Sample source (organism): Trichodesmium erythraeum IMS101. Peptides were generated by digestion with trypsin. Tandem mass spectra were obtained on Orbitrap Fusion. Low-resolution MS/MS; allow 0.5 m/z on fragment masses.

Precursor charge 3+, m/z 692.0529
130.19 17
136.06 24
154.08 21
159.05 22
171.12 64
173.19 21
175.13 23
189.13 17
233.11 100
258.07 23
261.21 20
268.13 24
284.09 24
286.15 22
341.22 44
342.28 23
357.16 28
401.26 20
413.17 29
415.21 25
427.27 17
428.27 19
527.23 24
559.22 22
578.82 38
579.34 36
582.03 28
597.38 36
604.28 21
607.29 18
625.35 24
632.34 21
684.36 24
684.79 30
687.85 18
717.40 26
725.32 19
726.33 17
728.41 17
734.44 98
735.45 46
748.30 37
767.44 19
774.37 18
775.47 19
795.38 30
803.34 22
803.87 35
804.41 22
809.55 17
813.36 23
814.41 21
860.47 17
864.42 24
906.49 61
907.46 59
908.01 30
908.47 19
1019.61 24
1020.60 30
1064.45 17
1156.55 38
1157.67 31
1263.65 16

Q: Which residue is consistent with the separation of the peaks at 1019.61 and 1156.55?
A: The step is 136.94; histidine (H) has residue mass 137.06 and matches it.

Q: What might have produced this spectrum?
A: FISTLQEVHIGDHPVLIR (very strong)

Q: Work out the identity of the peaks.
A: y1 = 175.13; a2 = 233.11; b2 = 261.21; y3 = 401.26; y10²⁺ = 578.82; y5 = 597.38; b11-H2O²⁺ = 604.28; y6-NH3 = 717.40; y6 = 734.44; y6+i = 735.45; y14²⁺ = 813.36; y15²⁺ = 864.42; y8 = 906.49; y9 = 1019.61; y10 = 1156.55; y10+i = 1157.67